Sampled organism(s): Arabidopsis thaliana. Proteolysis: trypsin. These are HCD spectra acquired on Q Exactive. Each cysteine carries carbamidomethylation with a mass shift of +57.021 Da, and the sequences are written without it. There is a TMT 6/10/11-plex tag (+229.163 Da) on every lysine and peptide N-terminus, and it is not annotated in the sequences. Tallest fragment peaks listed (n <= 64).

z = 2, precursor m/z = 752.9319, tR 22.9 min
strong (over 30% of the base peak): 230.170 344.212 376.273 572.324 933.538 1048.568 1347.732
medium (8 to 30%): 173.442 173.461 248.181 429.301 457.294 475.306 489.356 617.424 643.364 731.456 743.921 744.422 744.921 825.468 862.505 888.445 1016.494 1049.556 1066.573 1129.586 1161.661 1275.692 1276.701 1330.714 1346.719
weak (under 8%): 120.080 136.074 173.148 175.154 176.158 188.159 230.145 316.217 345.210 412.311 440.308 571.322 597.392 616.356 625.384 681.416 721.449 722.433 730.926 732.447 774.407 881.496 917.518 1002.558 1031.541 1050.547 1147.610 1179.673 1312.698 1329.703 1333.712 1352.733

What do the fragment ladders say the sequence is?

The precursor sits at m/z 752.9319 with charge 2+, so the neutral mass is 1503.849 Da.

y-ion series, C-terminus onward, starting at 19.018 (water plus a proton):
y1 376.273: +357.255 = K(+229.16)
y2 489.356: +113.083 = L/I
y3 617.424: +128.068 = Q
y4 731.456: +114.032 = N
y5 862.505: +131.049 = M
y6 933.538: +71.033 = A
y7 1048.568: +115.030 = a mass that would fit D
y8 1161.661: +113.093 = L/I
Last y ion to whole peptide (MH+): 343.20 = N with the terminal +229.16

Take a proton (1.007) as the start and read the b series from the N-terminus:
b1 344.212: +343.205 = N with the terminal +229.16
b2 457.294: +113.082 = L/I
b3 572.324: +115.030 = a mass that would fit D
b4 643.364: +71.040 = A
b5 774.407: +131.043 = M
b6 888.445: +114.038 = N
b7 1016.494: +128.049 = Q
b8 1129.586: +113.092 = L/I
Delta mass, final b ion to full peptide (MH+ minus water): 357.26 = K(+229.16)

What the steps support is NL[115.030]AMNQLK; they leave the rest open. L = Leu or Ile.

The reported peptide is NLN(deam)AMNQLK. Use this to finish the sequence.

- N(deam): calculated 115.027, observed 115.030
The peptide's calculated mass is 1503.848 Da.

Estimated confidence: firm
What each peak is:
230.170,cleaved tag
316.217,a(1)
344.212,b(1)
376.273,y(1)
429.301,a(2)
457.294,b(2)
489.356,y(2)
572.324,b(3)
617.424,y(3)
643.364,b(4)
731.456,y(4)
743.921,p-H2O^2
744.422,p-NH3^2
744.921,p-NH3^2 isotope
774.407,b(5)
862.505,y(5)
888.445,b(6)
933.538,y(6)
1016.494,b(7)
1031.541,y(7)-NH3
1048.568,y(7)
1129.586,b(8)
1161.661,y(8)